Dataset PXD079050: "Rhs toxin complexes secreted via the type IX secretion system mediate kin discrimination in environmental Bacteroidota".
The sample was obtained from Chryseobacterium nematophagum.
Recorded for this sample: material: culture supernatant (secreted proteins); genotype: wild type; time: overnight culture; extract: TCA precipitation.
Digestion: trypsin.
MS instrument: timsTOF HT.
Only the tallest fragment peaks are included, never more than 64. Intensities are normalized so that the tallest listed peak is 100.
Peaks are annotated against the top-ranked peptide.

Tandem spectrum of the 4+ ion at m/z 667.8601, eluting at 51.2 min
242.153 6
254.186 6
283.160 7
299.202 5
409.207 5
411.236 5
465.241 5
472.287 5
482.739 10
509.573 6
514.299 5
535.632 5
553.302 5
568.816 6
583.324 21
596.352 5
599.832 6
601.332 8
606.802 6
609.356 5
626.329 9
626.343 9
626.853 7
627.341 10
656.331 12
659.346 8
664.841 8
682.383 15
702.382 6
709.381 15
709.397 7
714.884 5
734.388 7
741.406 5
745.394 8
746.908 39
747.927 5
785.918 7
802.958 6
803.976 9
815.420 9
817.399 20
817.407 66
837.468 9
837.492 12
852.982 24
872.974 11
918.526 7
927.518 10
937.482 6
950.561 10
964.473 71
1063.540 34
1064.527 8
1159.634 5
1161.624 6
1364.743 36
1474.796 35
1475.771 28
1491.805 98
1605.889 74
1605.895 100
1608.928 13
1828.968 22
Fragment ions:
709.381  y6
837.492  y7
950.561  y8
568.816  y10 2+
626.329  y11 2+
1364.743  y12
746.908  y13 2+
1605.889  y14
852.982  y15 2+
299.202  b3
514.299  b5
601.332  b6
702.382  b7
817.407  b8
409.207  b8 2+
964.473  b9
482.739  b9 2+
1063.540  b10
1474.796  y13-H2O
1475.771  y13-NH3
583.324  b6-H2O
815.420  b15-H2O 2+
Hits:
- KAVNTSTDFVIQLDN[Deamidated]AIKNSYVVK (90%)
- KAVNTSTDFVIQ[Deamidated]LDNAIKNSYVVK (5%)
Monoisotopic mass: 2667.4119 Da | Precursor error: -0.2 ppm | Explained intensity: 51% | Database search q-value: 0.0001